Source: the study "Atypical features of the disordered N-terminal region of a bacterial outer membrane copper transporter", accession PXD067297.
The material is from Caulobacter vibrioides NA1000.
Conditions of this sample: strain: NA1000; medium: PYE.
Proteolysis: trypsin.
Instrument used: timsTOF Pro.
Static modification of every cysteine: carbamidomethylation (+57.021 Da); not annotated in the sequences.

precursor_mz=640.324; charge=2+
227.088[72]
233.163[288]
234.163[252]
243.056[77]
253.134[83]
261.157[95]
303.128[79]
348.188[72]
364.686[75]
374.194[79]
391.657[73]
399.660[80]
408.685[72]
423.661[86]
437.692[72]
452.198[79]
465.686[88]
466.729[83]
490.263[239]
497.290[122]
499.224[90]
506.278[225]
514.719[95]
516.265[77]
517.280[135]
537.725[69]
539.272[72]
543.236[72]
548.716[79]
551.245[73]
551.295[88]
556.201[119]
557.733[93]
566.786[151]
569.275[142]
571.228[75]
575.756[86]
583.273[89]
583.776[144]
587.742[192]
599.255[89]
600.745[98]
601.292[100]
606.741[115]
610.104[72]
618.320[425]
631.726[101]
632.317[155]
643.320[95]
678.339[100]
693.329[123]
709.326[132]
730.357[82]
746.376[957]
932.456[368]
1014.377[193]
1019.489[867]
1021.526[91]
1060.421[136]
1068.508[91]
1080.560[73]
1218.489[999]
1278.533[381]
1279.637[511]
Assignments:
233.163: a2
261.157: b2
348.188: b3
364.686: y6-18^2
466.729: y7^2
490.263: y4
516.265: b4-18
566.786: y9^2
601.292: y5-17
618.320: y5
746.376: y6
932.456: y7
1019.489: y8
1279.637: precursor
Suggested sequence: FLSWQQSIDR
Confidence: 99%
Lower-ranked matches: none
Chemical formula: C58H86N16O17; Calculated monoisotopic mass: 1278.6357 Da; Intensity explained: 40%; Backbone bonds with an ion: 6 of 9; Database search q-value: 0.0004; Protein match: CtrA inhibitory protein SciP (sciP, A0A0H3C507); Protein positions: 69-78; Protein's organism: Caulobacter vibrioides; Observed mass: 1278.633 Da; Specificity: one end was not made by the enzyme; Order not shown by the fragments: S7-R10